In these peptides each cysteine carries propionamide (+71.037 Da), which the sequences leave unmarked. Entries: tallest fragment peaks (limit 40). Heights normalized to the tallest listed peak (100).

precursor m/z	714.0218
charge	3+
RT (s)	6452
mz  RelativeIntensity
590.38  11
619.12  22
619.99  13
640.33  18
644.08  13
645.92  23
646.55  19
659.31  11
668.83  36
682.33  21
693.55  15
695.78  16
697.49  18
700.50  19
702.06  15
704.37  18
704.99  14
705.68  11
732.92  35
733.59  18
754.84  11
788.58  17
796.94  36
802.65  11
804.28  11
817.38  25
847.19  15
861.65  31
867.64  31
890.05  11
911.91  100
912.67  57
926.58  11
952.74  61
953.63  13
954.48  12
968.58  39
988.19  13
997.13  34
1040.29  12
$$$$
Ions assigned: 619.12 y_11 2+ | 668.83 y_12 2+ | 732.92 y_13 2+ | 796.94 y_14 2+ | 861.65 y_15 2+ | 911.91 y_16 2+ | 968.58 y_17 2+ | 997.13 y_18 2+
Peptide: FGLTEQEVTDEVFRSPASK - 99%
Modifications: none | Error: -2.3 ppm | Measured neutral mass: 2139.044 Da

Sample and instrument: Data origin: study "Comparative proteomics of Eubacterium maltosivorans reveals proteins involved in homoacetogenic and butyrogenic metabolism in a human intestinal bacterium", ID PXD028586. The specimen is from Eubacterium maltosivorans. The sample: material: cells; time: late exponential phase. For digestion, trypsin was used. The measurements used LTQ Orbitrap as the mass spectrometer and CID for fragmentation. Fragments were measured at unit resolution, so match them within 0.5 m/z.